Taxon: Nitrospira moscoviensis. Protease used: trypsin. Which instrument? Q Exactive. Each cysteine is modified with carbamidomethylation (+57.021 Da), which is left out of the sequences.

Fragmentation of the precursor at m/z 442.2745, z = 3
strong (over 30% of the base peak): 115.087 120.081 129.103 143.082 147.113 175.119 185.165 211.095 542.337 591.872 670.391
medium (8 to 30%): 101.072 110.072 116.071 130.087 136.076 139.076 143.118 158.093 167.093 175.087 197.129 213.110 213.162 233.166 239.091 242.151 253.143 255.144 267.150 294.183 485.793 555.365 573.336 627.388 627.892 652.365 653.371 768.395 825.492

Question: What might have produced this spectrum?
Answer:
- AAVLQLRPLSTR - 99%

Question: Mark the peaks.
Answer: {"101.07": "immonium Q", "115.09": "a2", "143.08": "b2", "158.09": "y1-17", "175.12": "y1", "242.15": "b3", "485.79": "y8(2+)", "542.34": "y9(2+)", "573.34": "y5", "591.87": "y10(2+)", "627.39": "y11(2+)", "627.89": "y11(2+) 13C", "825.49": "y7-17"}

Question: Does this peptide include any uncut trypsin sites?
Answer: None.